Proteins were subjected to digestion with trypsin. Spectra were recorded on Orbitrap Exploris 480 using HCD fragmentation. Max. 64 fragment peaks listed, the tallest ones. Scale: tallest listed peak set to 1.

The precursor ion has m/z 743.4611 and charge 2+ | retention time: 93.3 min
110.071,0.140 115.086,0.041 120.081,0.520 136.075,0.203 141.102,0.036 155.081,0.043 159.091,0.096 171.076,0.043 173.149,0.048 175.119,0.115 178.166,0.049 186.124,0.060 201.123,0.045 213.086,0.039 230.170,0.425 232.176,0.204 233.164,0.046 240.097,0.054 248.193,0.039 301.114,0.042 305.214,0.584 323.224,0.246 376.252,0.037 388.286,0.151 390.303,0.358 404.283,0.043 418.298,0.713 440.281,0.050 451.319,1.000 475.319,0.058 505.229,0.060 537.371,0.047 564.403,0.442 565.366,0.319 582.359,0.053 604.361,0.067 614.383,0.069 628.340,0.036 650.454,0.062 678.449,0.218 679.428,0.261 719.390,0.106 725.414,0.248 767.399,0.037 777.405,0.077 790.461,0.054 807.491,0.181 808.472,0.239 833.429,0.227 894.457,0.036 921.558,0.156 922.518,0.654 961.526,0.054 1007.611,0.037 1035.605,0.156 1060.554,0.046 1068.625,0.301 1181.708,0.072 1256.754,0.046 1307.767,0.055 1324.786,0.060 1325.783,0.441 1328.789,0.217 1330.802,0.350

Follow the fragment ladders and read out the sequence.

Neutral precursor mass: 1484.908 Da, from m/z 743.4611 at charge 2+.

y ladder from the C-terminus, baseline water + proton = 19.018:
y1 451.319: +432.301 = K(+304.21)
y2 564.403: +113.084 = L/I
y3 679.428: +115.025 = D
y4 808.472: +129.044 = a gap consistent with E
y5 921.558: +113.086 = L/I
y6 1068.625: +147.067 = F
Mass difference, last y ion to MH+: 417.29 = L/I with the terminal +304.21

b-ion ladder, read starting at the N-terminus, from a single proton (1.007):
b1 418.298: +417.291 = L/I with the terminal +304.21
b2 565.366: +147.068 = F
b3 678.449: +113.083 = L/I
b4 807.491: +129.042 = a gap consistent with E
b5 922.518: +115.027 = D
b6 1035.605: +113.087 = L/I
How far from the last b ion to MH+ minus water? 432.30 = K(+304.21)

Putting the steps together: [TMTpro]-LFL<gap 129.042>DLK[TMTpro]. This is not a full sequence. Each L may be isoleucine.

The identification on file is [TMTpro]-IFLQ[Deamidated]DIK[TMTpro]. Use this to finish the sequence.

- Q[Deamidated]: calculated 129.043, observed 129.042
The whole peptide comes to 1484.910 Da, against 1484.908 measured.

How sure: very high
Peak labels: immonium F = 120.081, cleaved tag = 305.214, a1 = 390.303, b1 = 418.298, y1 = 451.319, internal FLQ[Deamidated]D = 505.229, a2 = 537.371, y2 = 564.403, b2 = 565.366, a3 = 650.454, b3 = 678.449, y3 = 679.428, b4-NH3 = 790.461, b4 = 807.491, y4 = 808.472, y5 = 921.558, b5 = 922.518, a6 = 1007.611, b6 = 1035.605, y6 = 1068.625